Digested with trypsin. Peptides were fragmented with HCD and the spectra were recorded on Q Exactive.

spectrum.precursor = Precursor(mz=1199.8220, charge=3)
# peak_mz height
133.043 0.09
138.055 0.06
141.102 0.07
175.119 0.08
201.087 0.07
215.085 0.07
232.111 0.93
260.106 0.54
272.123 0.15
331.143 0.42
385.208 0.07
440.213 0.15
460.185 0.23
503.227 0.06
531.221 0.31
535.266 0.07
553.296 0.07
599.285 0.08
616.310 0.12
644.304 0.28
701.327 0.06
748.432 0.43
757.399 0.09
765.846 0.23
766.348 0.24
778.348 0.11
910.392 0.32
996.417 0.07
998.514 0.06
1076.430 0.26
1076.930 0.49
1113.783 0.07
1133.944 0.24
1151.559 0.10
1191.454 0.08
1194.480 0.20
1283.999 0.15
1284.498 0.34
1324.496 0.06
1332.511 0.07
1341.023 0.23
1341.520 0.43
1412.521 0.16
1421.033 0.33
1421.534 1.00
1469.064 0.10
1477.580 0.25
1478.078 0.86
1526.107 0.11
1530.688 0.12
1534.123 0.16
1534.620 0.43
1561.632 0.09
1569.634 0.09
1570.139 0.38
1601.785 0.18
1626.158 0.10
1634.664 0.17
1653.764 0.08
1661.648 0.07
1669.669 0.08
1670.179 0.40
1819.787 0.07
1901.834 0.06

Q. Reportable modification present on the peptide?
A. Yes; carbamidomethylation on C1, carbamidomethylation on C8, carbamidomethylation on C14, carbamidomethylation on C23 and carbamidomethylation on C28.

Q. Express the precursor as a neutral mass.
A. (m/z − 1.00728) × 3 = 3596.444 Da.

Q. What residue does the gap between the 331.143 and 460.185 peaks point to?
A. The spacing comes out at 129.042. That corresponds to glutamate (E), residue mass 129.043.

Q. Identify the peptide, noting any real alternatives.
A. {"C[+57.0215]VAEALLC[+57.0215]NGQDDC[+57.0215]GDSSDERGC[+57.0215]HINEC[+57.0215]LSR": "99%"}

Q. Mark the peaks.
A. {"a1": 133.043, "y1": 175.119, "int(AE)": 201.087, "a2": 232.111, "b2": 260.106, "int(AEA)": 272.123, "b3": 331.143, "int(AEAL)": 385.208, "b4": 460.185, "a5": 503.227, "b5": 531.221, "y4": 535.266, "a6": 616.310, "b6": 644.304, "y11(2+)": 701.327, "y12(2+)": 765.846, "y12(2+)+i": 766.348, "y6": 778.348, "y15(2+)": 910.392, "y17(2+)": 996.417, "y18(2+)": 1076.430, "y18(2+)+i": 1076.930, "y19(2+)": 1133.944, "y20(2+)": 1191.454, "y22(2+)": 1283.999, "y22(2+)+i": 1284.498, "y23-NH3(2+)": 1332.511, "y23(2+)": 1341.023, "y23(2+)+i": 1341.520, "y24-NH3(2+)": 1412.521, "y24(2+)": 1421.033, "y24(2+)+i": 1421.534, "y25-NH3(2+)": 1469.064, "y25(2+)": 1477.580, "y12": 1530.688, "y26(2+)": 1534.123, "y26(2+)+i": 1534.620, "y27(2+)": 1569.634, "y29(2+)": 1669.669, "y15": 1819.787}

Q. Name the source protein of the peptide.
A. Prolow-density lipoprotein receptor-related protein 1 (LRP1, Q07954), residues 2917 to 2947.

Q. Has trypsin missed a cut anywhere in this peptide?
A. The missed-cleavage count is 1, with no cut after R21.

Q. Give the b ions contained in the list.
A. b2, b3, b4, b5 and b6.